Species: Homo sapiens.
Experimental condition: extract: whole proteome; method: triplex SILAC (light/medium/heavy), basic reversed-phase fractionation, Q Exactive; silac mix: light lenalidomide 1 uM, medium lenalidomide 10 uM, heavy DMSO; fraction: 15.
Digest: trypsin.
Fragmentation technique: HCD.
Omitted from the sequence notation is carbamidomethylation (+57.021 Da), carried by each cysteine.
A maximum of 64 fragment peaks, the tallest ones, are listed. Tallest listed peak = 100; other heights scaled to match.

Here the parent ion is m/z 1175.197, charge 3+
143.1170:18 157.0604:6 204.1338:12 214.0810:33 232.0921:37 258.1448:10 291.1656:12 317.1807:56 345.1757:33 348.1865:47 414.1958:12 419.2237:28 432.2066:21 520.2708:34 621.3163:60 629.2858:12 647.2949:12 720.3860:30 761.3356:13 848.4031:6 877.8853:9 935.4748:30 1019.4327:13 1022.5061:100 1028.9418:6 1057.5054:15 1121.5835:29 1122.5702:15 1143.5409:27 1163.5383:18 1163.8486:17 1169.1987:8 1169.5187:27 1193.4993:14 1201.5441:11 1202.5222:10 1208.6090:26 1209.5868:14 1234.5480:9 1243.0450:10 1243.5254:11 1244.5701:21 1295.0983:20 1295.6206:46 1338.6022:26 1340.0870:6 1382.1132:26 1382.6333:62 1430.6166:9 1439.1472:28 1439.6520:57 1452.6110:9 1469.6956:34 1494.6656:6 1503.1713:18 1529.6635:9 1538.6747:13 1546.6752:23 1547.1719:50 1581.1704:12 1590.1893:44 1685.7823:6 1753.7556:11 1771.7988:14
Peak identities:
| m/z | ion |
|---|---|
| 204.1338 | y2+ +GK |
| 291.1656 | y3+ +S |
| 348.1865 | y4+ +G |
| 419.2237 | y5+ +A |
| 520.2708 | y6+ +T |
| 621.3163 | y7+ +T |
| 720.3860 | y8+ +V |
| 935.4748 | y10+ +SQ |
| 1022.5061 | y11+ +S |
| 1121.5835 | y12+ +V |
| 1208.6090 | y13+ +S |
| 1469.6956 | y16+ +SSS |
| 1057.5054 | y22++ |
| 1143.5409 | y24++ +GD |
| 1244.5701 | y26++ +SD |
| 1295.0983 | y27++ +T |
| 1382.1132 | y29++ +SS |
| 1439.1472 | y30++ +N |
| 1503.1713 | y31++ +Q |
| 1546.6752 | y32++ +S |
| 1590.1893 | y33++ +S |
| 232.0921 | b3+ +SSG |
| 345.1757 | b4+ +I |
| 432.2066 | b5+ +S |
| 647.2949 | b7+ +SQ |
| 761.3356 | b8+ +N |
| 1494.6656 | y31-NH3++ |
| 157.0604 | b2-H2O+ |
| 214.0810 | b3-H2O+ |
| 414.1958 | b5-H2O+ |
| 629.2858 | b7-H2O+ |
| 1019.4327 | b11-NH3+ |
| 1193.4993 | b25-NH3++ |
| 317.1807 | a4+ |
| 1169.1987 | precursor-H2O+++ |
| 1169.5187 | precursor-NH3+++ |
| 258.1448 | int SGI |
| 1439.6520 | y30++ iso1 |
| 1547.1719 | y32++ iso1 |
Best hit: SSGISSQNSSTSDGDRSVSSQSSSSVSSQVTTAGSGK
Posterior probability: 0.99
Calculated monoisotopic mass: 3522.5790 Da
Matched intensity: 74%
Backbone bonds with an ion: 22 of 36
From protein: CDKN2A-interacting protein (CDKN2AIP, Q9NXV6)
Residues: 193-229
Protein's organism: Homo sapiens
Precursor neutral mass: 3522.569 Da